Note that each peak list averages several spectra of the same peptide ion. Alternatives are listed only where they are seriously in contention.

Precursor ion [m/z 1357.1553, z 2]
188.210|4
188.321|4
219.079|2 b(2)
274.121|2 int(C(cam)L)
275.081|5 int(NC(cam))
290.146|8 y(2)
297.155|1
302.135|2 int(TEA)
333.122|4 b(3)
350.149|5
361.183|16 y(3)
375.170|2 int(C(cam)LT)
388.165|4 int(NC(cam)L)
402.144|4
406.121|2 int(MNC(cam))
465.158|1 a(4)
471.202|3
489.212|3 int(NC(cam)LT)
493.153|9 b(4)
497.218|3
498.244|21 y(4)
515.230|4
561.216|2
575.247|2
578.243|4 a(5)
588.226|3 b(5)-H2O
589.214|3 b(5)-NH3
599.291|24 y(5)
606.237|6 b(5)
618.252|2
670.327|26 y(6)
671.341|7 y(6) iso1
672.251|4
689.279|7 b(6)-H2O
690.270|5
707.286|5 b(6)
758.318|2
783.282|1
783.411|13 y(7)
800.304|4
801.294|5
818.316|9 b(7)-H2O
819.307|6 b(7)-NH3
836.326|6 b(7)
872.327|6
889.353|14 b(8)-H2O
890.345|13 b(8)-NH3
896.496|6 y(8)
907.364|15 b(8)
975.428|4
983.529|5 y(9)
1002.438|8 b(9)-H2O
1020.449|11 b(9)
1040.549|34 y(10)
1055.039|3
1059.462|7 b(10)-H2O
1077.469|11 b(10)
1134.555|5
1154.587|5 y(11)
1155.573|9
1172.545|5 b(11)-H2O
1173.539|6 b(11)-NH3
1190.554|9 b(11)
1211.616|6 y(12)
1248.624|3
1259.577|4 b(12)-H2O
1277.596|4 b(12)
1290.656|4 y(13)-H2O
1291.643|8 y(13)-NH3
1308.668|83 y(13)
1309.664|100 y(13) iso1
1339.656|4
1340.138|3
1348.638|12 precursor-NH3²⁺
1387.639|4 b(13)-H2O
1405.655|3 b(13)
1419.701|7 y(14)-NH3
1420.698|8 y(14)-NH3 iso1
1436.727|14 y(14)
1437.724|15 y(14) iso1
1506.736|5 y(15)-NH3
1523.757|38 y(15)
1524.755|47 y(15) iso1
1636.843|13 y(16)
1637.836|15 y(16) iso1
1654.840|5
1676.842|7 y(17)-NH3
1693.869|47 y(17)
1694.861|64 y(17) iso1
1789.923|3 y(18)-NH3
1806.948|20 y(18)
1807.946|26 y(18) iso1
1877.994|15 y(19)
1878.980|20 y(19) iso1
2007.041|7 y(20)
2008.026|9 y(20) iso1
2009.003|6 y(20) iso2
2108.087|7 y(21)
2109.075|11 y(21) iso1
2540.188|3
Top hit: SMNC(cam)LTEALGLSQPGNGSLLATHADR
Confidence: 0.99
PTMs: carbamidomethylation on C4; Formula: C111H185N35O40S2; Intensity explained: 91%; Cleavages seen: 23 of 25; Source protein: Dihydroxy-acid dehydratase (ilvD, P05791); Protein positions: 203-228; Stretches of unproven order: S1-M2, D25-R26

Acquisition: Species sampled: Escherichia coli. MS/MS fragmentation: HCD.